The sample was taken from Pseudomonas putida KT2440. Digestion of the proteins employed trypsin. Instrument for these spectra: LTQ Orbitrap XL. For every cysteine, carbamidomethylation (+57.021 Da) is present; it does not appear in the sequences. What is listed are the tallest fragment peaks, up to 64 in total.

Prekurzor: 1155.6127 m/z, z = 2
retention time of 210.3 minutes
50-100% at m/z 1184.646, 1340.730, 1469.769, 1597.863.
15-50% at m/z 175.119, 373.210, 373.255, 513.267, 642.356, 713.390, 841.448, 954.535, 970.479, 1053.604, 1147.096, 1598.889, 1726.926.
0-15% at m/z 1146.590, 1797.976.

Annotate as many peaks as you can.
y1 +R at 175.119; y3 +VV at 373.255; y6 +GPD at 642.356; y7 +A at 713.390; y9 +LQ at 954.535; y10 +V at 1053.604; y11 +M at 1184.646; y13 +GV at 1340.730; y15 +KE at 1597.863; y16 +E at 1726.926; y17 +A at 1797.976; b5 at 513.267; b8 +AEK at 841.448; b9 +E at 970.479; b14 at 1469.769; precursor-H2O 2+ at 1146.590; precursor-NH3 2+ at 1147.096

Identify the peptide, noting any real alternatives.
DVLNAAEKEGVMVLQAGPDVVR (prob. 0.99)